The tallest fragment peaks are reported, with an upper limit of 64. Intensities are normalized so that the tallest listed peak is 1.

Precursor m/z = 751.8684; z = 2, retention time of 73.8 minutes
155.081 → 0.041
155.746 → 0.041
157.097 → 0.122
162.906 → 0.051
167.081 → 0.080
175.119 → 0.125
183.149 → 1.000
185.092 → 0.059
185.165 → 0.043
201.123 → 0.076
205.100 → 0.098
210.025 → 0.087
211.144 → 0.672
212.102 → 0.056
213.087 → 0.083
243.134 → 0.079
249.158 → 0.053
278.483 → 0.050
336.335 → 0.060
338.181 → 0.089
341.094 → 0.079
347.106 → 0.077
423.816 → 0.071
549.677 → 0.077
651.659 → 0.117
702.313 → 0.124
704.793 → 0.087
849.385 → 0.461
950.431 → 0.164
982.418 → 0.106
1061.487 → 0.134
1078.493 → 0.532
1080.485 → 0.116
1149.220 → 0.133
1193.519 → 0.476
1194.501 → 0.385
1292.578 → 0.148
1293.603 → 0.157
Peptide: PLVDQTFYSNYR (confidence 99%)
Mods: none | Molecular formula: C69H99N17O21 | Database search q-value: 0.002 | Neutral mass: 1501.722 Da | Peptide ends: one end was not made by the enzyme
Fragment matches:
mz,ion
175.119,y1 +R
338.181,y2 +Y
702.313,y5 +YSN
849.385,y6 +F
950.431,y7 +T
1078.493,y8 +Q
1193.519,y9 +D
1292.578,y10 +V
211.144,b2 +PL
183.149,a2

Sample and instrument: The sample: organism: Carassius carassius. The protein sample was treated with trypsin for digestion. For these measurements the instrument was Q Exactive.